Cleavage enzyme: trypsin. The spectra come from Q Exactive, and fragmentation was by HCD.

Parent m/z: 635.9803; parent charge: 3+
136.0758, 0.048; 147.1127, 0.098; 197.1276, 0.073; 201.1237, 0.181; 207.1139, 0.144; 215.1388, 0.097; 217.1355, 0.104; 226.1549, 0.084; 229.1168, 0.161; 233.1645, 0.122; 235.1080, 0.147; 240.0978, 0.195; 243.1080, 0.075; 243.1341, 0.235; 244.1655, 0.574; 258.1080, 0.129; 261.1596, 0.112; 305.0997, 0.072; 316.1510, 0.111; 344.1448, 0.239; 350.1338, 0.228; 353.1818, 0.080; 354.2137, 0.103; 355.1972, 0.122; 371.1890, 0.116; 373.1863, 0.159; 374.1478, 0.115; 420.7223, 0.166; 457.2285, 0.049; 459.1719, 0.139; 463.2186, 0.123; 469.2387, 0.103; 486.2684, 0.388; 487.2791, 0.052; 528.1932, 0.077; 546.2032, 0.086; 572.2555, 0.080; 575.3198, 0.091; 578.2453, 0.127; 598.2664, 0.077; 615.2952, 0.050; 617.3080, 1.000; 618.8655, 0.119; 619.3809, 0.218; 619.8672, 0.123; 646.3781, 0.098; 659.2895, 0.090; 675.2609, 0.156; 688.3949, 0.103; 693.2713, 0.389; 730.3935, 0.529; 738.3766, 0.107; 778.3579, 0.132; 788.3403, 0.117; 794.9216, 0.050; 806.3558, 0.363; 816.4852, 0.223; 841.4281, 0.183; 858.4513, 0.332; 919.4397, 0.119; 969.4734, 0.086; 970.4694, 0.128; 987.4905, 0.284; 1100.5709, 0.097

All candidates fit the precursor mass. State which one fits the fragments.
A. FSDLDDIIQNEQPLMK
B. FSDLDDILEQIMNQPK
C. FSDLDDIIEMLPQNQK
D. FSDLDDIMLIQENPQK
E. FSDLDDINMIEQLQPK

B
Matching b and y ions: 10 for A, 15 for B, 11 for C, 9 for D and 9 for E.

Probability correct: 0.99
Peak annotations: 147.11 [y1 +K]; 244.17 [y2 +P]; 486.27 [y4 +NQ]; 617.31 [y5 +M]; 730.39 [y6 +I]; 858.45 [y7 +Q]; 987.49 [y8 +E]; 1100.57 [y9 +L]; 235.11 [b2 +FS]; 350.13 [b3 +D]; 463.22 [b4 +L]; 578.25 [b5 +D]; 693.27 [b6 +D]; 806.36 [b7 +I]; 919.44 [b8 +L]; 226.15 [y2-H2O]; 354.21 [y3-H2O]; 355.20 [y3-NH3]; 469.24 [y4-NH3]; 841.43 [y7-NH3]; 969.47 [y8-H2O]; 970.47 [y8-NH3]; 675.26 [b6-H2O]; 788.34 [b7-H2O]; 207.11 [a2]; 778.36 [a7]; 201.12 [int DL-CO]; 215.14 [int LE-CO]; 229.12 [int DL]; 240.10 [int EQ-H2O]; 243.11 [int NQ]; 243.13 [int LE]; 258.11 [int EQ]; 316.15 [int SDL]; 344.14 [int DLD]; 374.15 [int MNQ]; 457.23 [int LDDI]; 459.17 [int DLDD]